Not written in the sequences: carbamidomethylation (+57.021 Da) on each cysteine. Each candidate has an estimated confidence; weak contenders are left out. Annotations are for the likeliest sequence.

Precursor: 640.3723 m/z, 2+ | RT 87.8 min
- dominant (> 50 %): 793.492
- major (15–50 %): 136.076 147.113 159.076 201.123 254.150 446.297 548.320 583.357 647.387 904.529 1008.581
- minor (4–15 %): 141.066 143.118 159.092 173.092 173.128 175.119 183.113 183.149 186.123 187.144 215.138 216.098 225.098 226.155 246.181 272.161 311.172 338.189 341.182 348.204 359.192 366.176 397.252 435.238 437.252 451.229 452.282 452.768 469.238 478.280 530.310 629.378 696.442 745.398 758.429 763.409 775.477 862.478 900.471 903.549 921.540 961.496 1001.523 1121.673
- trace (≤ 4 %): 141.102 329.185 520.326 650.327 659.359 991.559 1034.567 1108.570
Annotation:
y1: 147.113
y2: 246.181
y4: 446.297
y5: 583.357
y6: 696.442
y7: 793.492
y7^2: 397.252
y9: 1008.581
y10: 1121.673
b2: 159.076
b3: 272.161
b4: 359.192
b10: 1034.567
y7-H2O: 775.477
y8-H2O: 903.549
y8-NH3: 904.529
y8-NH3^2: 452.768
y9-NH3: 991.559
b2-H2O: 141.066
b3-H2O: 254.150
b4-H2O: 341.182
b5-H2O: 469.238
internal-LS-CO: 173.128
internal-LS-H2O: 183.113
internal-TL-CO: 187.144
internal-LS: 201.123
internal-TL: 215.138
internal-SQ: 216.098
internal-HS: 225.098
internal-PIH: 348.204
internal-PIHS: 435.238
internal-HSLV: 437.252
internal-PIHSL: 548.320
internal-PIHSLV: 647.387
Suggested sequence: GTLSQPIHSLVK
ID confidence: 0.99
Mods: none
Formula: C57H98N16O17
Calculated mass: 1278.7296 Da
Error: +0.4 ppm
Explained intensity: 73%
Organism: Cupriavidus metallidurans
Precursor neutral mass: 1278.730 Da

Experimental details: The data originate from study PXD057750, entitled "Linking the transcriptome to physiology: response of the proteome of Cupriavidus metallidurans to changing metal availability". This sample is of Cupriavidus metallidurans CH34 origin. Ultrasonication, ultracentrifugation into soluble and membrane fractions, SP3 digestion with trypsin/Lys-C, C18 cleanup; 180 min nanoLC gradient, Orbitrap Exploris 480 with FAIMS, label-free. The sample was digested using trypsin. Fragmentation was carried out by HCD, with Orbitrap Exploris 480 as the instrument.